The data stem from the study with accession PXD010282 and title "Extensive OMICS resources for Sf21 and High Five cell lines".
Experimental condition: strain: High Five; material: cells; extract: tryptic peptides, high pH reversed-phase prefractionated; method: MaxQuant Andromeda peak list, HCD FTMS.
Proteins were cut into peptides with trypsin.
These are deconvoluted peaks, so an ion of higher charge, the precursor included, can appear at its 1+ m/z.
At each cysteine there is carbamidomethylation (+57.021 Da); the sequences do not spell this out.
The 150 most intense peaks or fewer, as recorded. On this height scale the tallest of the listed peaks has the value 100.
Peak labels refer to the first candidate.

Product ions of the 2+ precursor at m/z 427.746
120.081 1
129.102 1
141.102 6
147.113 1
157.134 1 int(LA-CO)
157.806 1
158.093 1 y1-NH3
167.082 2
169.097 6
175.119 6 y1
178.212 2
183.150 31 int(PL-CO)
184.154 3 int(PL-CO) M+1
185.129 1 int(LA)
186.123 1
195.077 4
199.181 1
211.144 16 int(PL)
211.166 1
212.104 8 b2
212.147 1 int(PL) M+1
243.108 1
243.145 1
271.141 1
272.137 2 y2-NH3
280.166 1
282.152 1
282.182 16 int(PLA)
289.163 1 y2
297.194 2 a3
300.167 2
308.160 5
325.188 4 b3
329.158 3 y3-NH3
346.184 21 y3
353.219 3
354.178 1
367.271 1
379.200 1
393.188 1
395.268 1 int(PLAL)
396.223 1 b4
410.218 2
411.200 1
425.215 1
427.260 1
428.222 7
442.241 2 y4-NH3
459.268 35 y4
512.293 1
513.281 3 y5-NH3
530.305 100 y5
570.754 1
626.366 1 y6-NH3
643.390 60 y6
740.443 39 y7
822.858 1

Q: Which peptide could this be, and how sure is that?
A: [+43.0058]-APLALGNR (confidence 0.85)